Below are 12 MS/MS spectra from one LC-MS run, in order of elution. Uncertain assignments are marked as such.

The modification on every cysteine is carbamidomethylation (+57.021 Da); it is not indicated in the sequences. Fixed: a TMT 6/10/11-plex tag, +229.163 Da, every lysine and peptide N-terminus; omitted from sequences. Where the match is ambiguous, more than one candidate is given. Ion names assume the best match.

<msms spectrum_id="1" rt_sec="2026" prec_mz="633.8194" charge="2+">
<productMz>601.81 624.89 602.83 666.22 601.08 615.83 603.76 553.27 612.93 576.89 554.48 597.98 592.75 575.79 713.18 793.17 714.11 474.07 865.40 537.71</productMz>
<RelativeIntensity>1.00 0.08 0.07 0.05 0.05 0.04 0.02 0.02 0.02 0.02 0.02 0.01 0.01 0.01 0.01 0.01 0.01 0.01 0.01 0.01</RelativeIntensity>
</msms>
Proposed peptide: no confident match

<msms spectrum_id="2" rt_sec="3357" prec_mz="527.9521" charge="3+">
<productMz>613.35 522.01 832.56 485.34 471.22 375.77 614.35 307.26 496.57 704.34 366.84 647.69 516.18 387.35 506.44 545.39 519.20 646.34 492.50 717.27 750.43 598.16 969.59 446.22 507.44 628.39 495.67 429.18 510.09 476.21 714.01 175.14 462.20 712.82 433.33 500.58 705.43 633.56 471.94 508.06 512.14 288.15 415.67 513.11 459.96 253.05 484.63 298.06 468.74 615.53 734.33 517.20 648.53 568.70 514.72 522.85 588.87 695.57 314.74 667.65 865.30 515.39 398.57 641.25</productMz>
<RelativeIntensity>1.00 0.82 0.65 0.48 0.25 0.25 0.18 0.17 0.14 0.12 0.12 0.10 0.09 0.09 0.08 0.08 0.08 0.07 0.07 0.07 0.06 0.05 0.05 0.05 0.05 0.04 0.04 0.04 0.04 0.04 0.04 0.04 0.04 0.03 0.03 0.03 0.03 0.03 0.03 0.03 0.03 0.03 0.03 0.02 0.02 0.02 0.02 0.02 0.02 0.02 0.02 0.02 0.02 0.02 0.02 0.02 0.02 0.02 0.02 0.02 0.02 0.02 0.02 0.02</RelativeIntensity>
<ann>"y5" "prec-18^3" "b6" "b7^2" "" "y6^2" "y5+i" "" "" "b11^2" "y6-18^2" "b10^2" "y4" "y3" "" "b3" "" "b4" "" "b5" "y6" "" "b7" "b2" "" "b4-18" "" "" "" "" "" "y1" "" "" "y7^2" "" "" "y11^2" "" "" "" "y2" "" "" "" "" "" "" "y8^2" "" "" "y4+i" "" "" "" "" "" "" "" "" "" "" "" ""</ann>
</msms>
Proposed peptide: SEVTADHPEVIR
Confidence: 0.99

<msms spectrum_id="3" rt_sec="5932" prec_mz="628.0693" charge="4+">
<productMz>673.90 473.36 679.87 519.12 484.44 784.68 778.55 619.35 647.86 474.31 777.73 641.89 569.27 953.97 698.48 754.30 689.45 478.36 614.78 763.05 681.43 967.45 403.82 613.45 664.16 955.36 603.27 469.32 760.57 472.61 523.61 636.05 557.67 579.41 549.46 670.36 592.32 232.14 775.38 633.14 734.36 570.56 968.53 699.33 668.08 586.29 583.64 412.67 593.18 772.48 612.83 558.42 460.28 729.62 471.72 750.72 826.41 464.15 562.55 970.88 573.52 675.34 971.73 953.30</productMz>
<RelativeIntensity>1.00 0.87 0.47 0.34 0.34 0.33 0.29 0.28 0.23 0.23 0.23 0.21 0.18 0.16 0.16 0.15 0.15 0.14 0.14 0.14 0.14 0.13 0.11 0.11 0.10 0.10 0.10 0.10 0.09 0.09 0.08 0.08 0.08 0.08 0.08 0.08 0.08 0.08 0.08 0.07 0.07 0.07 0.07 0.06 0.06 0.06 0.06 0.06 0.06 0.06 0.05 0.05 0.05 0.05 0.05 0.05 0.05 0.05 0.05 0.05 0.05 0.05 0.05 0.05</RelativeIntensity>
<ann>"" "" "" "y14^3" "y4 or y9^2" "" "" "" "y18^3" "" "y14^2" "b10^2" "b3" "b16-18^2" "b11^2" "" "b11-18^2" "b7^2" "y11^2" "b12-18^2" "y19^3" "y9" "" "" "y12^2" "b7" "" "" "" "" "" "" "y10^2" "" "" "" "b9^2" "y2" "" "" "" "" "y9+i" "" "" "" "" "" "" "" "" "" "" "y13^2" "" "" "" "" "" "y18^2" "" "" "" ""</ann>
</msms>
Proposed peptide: THTPGTMPMVIFPEGVTHN(+0.98)GR
Confidence: 0.75

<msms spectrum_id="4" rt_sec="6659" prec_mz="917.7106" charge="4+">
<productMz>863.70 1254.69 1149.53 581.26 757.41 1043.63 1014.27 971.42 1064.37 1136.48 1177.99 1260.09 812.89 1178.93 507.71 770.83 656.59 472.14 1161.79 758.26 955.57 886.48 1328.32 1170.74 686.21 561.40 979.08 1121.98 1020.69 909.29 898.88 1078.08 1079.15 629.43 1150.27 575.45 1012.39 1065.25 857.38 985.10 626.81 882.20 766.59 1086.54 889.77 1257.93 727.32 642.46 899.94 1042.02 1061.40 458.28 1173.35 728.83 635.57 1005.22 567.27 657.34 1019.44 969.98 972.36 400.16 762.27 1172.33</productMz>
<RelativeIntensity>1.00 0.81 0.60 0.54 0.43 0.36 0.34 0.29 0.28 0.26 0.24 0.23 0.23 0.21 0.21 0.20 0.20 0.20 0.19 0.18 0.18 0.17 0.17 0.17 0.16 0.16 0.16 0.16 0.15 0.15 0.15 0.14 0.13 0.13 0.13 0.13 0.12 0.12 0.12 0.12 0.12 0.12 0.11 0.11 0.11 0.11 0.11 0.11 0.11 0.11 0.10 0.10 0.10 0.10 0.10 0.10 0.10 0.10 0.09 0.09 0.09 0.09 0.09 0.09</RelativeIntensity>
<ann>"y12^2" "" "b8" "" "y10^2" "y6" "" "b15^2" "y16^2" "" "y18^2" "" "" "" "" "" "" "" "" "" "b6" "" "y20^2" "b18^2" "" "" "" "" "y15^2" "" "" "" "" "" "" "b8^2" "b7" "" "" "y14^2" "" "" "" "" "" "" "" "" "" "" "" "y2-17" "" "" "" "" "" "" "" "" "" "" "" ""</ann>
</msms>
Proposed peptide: GEQPWQGHYIDSAQDPDWVANRPEWVK as its M+1 isotope
Confidence: 0.98

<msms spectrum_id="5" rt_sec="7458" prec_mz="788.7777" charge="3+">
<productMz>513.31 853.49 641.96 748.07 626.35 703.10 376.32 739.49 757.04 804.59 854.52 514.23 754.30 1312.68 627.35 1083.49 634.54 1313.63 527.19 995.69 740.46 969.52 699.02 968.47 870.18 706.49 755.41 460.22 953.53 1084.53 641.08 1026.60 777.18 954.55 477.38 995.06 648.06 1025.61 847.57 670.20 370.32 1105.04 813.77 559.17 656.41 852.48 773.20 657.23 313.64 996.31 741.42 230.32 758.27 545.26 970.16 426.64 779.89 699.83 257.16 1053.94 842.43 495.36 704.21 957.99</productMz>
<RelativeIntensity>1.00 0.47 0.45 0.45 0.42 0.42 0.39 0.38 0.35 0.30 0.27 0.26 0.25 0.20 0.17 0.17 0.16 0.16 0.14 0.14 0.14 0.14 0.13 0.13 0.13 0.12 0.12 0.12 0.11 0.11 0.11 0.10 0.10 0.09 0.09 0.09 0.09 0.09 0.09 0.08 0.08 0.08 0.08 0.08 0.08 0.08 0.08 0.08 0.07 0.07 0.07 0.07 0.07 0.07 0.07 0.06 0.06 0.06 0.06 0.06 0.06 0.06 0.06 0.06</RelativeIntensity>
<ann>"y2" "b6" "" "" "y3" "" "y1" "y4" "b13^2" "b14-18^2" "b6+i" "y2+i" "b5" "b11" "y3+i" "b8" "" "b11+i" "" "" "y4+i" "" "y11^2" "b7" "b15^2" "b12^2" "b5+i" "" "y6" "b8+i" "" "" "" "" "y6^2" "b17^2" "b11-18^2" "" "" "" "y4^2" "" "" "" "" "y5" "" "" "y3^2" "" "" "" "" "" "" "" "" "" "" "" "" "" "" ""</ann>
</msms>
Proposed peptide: GPQQ(+0.98)IVDDGGDVTLLLHK
Confidence: 0.50
Alternative assignments: GPQ(+0.98)QIVDDGGDVTLLLHK (prob. 0.45)

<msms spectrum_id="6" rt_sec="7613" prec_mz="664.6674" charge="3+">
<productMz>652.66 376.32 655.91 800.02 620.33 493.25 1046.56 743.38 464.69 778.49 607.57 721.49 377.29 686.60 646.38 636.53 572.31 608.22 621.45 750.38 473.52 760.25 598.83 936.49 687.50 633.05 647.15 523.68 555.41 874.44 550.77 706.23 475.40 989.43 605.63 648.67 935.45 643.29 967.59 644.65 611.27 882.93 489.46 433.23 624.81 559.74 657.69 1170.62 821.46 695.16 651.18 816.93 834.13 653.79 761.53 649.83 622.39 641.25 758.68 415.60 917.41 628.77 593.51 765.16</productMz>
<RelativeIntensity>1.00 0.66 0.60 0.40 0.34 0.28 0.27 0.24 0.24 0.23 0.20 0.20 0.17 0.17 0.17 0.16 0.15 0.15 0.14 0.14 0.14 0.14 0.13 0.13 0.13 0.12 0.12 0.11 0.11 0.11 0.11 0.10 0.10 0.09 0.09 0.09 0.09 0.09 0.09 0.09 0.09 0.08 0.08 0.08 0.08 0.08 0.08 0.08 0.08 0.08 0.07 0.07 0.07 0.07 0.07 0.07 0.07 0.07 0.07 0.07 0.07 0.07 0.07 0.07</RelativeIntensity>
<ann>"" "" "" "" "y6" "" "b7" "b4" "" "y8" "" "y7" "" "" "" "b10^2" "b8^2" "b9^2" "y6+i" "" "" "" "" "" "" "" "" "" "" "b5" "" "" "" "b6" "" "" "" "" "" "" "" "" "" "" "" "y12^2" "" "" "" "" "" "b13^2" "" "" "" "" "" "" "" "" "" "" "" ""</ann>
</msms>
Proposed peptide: WDIVMN(+0.98)GPAGTPYAGGR
Confidence: 0.90

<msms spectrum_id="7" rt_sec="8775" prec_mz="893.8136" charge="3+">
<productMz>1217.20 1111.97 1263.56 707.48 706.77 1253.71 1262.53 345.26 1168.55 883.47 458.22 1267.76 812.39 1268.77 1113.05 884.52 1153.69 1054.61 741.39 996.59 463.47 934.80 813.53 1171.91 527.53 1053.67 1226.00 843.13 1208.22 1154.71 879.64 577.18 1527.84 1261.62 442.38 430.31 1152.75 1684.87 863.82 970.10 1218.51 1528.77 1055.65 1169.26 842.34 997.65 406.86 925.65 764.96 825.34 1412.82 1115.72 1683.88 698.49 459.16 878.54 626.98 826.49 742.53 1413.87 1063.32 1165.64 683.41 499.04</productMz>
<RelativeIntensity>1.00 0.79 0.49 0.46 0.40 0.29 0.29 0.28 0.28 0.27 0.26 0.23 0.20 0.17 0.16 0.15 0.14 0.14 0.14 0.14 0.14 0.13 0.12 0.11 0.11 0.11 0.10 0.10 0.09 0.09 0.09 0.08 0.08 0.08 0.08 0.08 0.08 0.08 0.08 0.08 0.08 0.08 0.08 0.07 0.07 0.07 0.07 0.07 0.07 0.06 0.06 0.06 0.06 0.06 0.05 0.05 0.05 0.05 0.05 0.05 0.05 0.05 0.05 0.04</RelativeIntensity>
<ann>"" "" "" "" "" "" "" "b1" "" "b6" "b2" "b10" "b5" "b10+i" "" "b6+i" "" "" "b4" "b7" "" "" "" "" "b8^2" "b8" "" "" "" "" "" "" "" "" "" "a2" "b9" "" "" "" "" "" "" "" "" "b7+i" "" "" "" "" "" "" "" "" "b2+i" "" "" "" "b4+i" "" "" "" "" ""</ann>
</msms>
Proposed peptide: DLPWAALGVDCVVESTGIYRAR as its M+2 isotope
Confidence: 0.70

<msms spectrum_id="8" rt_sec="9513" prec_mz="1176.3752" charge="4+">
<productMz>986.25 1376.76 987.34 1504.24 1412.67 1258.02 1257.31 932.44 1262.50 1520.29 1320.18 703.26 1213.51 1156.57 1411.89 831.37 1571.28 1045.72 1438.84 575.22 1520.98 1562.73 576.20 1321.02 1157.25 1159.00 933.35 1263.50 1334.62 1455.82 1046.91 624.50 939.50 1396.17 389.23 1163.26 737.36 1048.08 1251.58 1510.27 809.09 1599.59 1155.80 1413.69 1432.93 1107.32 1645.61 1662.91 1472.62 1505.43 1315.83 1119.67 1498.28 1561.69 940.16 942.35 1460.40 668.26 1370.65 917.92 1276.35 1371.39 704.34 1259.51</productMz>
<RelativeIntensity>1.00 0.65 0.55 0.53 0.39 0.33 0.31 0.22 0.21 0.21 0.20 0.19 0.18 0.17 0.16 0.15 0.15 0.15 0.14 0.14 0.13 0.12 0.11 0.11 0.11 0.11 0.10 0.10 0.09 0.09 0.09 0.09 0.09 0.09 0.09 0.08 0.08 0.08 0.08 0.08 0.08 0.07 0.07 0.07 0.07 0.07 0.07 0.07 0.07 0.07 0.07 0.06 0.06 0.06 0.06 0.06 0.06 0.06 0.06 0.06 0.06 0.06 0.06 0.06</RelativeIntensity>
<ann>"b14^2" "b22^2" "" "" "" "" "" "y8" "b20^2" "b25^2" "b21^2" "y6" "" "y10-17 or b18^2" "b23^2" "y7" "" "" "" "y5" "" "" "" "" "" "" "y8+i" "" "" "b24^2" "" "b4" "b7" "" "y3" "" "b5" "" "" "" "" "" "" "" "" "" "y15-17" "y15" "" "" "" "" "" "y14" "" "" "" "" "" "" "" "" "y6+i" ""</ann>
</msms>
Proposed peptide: APILITTPMVQ(+0.98)SMKPGSVIVDLASETGGNCQLTQQGETIR as its M+2 isotope
Confidence: 0.80
Alternative assignments: APILITTPMVQSMKPGSVIVDLASETGGNCQ(+0.98)LTQQGETIR as its M+2 isotope (prob. 0.05)

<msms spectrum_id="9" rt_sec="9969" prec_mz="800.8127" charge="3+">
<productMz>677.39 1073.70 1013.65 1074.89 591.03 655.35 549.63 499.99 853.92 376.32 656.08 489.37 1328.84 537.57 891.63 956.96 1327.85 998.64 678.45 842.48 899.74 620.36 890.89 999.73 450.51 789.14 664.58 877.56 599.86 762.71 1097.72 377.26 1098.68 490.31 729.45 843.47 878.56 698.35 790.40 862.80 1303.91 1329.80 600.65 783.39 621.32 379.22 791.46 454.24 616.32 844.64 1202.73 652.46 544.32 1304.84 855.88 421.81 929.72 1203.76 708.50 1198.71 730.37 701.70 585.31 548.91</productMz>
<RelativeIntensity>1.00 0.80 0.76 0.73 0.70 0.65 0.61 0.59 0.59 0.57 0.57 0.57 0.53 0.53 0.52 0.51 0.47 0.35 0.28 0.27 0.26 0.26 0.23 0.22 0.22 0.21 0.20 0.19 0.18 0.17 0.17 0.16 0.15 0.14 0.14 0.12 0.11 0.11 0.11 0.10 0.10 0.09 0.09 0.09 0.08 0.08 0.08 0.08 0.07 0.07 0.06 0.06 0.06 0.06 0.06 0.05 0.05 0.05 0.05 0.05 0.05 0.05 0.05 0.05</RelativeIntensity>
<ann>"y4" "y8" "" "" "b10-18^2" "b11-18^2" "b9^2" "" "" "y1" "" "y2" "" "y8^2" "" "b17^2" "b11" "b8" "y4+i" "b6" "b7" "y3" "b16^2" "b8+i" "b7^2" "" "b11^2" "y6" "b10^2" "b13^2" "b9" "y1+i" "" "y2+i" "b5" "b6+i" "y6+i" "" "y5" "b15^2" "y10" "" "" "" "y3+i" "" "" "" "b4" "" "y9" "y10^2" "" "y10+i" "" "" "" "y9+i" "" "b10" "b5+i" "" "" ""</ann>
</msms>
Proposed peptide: N(+0.98)GTLLIGVVTEPVSLGMIK
Confidence: 0.90

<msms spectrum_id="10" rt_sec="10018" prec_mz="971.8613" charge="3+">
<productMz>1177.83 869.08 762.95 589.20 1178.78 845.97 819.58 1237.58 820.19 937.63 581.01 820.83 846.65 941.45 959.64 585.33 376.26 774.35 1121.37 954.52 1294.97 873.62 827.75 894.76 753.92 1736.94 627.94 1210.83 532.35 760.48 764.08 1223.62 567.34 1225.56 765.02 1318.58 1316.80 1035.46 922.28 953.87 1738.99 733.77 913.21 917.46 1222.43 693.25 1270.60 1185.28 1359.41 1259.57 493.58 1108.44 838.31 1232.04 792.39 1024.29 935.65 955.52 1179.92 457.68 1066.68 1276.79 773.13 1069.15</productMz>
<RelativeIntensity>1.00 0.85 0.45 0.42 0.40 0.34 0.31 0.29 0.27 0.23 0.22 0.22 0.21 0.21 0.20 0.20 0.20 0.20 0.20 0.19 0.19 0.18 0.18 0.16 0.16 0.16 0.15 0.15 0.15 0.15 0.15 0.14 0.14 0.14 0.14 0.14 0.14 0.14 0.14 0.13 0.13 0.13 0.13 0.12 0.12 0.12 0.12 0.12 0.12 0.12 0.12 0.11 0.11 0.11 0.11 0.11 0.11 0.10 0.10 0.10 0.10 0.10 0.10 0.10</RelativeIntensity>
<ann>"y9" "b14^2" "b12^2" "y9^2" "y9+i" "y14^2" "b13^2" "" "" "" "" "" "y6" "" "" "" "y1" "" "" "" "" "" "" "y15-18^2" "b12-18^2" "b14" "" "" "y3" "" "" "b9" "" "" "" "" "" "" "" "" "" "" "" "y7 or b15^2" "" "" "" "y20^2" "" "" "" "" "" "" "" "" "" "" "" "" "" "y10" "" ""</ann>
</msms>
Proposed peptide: SVQ(+0.98)DLYTADPFGLVPYANSLGVK
Confidence: 0.75

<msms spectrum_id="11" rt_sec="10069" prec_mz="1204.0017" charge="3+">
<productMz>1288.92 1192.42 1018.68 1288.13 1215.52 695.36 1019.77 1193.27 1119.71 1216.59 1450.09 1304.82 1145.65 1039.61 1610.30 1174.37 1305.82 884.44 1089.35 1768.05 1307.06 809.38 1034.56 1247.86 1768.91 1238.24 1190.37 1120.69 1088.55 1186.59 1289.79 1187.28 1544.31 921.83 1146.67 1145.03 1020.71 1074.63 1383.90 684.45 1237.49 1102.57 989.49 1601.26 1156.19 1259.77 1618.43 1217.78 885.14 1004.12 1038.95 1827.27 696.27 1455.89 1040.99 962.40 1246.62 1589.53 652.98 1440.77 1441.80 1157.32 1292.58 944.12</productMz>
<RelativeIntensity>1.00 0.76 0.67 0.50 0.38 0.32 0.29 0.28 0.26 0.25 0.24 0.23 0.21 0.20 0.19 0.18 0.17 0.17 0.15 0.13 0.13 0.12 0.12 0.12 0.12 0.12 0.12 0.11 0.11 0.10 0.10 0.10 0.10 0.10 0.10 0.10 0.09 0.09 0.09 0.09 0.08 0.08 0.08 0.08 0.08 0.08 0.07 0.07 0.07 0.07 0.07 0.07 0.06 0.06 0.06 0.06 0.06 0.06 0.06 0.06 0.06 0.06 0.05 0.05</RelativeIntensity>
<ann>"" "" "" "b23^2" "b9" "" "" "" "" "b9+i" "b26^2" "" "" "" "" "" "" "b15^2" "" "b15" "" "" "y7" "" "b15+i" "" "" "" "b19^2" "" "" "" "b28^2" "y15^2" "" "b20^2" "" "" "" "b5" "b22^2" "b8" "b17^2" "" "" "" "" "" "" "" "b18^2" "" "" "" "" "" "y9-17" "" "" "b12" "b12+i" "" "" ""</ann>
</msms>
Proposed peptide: GAQVVECELPAGQQAPLVVLGQTPLLGMM(+15.99)K as its M+1 isotope
Confidence: 0.45
Alternative assignments: GAQVVECELPAGQQAPLVVLGQTPLLGM(+15.99)MK as its M+1 isotope (prob. 0.40)

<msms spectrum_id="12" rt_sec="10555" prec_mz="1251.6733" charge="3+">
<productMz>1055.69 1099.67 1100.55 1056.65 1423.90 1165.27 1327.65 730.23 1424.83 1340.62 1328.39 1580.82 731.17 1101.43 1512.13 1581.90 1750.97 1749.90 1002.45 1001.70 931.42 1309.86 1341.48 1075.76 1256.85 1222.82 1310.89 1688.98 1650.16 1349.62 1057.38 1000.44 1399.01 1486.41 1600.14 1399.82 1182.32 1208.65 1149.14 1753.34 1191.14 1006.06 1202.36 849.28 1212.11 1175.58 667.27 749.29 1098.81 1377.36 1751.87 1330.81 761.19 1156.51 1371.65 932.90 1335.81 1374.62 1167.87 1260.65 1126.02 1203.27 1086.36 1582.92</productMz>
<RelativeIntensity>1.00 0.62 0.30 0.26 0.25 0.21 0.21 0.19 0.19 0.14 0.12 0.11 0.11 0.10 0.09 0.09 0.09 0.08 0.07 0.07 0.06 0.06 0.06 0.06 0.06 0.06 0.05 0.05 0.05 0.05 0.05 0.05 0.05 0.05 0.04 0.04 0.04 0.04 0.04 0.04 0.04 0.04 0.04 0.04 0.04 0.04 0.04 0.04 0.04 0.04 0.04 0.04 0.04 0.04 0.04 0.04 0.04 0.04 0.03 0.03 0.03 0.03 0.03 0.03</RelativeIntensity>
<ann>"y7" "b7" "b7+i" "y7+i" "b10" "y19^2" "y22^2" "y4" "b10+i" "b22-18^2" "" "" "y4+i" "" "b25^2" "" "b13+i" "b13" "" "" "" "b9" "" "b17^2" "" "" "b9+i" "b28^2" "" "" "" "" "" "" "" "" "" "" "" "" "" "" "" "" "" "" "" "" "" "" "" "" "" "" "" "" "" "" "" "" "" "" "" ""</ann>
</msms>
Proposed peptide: LEWDQVVPLNPQTPGFVAFESLPEVPQEK as its M+1 isotope
Confidence: 0.70
Alternative assignments: LEWDQVVPLN(+0.98)PQTPGFVAFESLPEVPQEK (prob. 0.15)

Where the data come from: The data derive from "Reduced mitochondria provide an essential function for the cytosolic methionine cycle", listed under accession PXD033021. The material is from Paratrimastix pyriformis. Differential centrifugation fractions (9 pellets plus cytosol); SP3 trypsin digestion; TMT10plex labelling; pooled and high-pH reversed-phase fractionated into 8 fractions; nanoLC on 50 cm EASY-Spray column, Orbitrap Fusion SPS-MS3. The sample: material: cells; tmt channels: differential centrifugation subcellular fractions (LOPIT). Cleaved with trypsin. Spectra were acquired by CID fragmentation; the instrument was Orbitrap Fusion. Fragment m/z values are accurate only to about 0.5.